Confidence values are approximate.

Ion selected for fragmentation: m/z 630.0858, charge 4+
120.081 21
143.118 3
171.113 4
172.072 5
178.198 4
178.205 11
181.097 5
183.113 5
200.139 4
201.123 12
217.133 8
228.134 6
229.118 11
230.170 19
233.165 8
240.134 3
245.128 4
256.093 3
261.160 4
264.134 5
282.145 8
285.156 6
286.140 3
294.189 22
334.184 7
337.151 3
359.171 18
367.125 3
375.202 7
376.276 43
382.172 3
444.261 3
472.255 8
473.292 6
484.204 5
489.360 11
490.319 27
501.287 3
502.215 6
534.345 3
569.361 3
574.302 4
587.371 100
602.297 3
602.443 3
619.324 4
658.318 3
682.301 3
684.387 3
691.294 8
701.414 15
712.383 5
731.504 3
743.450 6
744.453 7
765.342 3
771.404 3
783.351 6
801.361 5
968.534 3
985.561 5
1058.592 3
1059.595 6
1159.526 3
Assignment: VEGSEPTTPFNLFIGNLNPNK(tmt) [almost certain, 99%]
Chemical formula: C111[13C]4H178N27[15N]O35
Theoretical neutral mass: 2516.3114 Da
Mass error: +1.1 ppm
Bond coverage: 10 of 20
From protein: Nucleolin (Ncl, P09405)
Location: 300-320
Stretches of unproven order: V1-E2, S4-E5, P6-T8, P9-N11, L12-I14, G15-L17
Fragment matches: 120.081 is F immonium; 143.118 is internal-IG-28; 171.113 is internal-IG; 172.072 is internal-GN; 200.139 is internal-NL-28; 201.123 is a2; 217.133 is internal-PF-28; 228.134 is internal-NL; 229.118 is b2; 230.170 is whole tag; 233.165 is internal-LF-28; 245.128 is internal-PF; 261.160 is internal-LF; 285.156 is internal-IGN; 286.140 is b3; 294.189 is y3(2+); 359.171 is internal-PFN; 375.202 is internal-FNL; 376.276 is y1; 472.255 is internal-PFNL; 473.292 is y2-17; 484.204 is b5-18; 490.319 is y2; 502.215 is b5; 569.361 is y3-18; 587.371 is y3; 619.324 is internal-PFNLF; 658.318 is internal-PTTPFN; 682.301 is b7-18; 684.387 is y4-17; 701.414 is y4; 783.351 is b8-18; 801.361 is b8; 968.534 is y7-17; 985.561 is y7; 1159.526 is b11

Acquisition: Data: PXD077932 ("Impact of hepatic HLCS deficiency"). Organism: Mus musculus. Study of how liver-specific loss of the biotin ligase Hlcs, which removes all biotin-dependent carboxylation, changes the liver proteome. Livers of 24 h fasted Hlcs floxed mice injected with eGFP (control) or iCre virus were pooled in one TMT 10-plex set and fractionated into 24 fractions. Recorded for this sample: run type: fraction series; material: liver; genotype: Hlcs floxed; time: 24 h fasted; tmt mix: eGFP-injected control and iCre-injected Hlcs liver knockout; fraction: 9. Proteins were cut into peptides with trypsin. MS/MS on Orbitrap Fusion Lumos, fragmentation by HCD.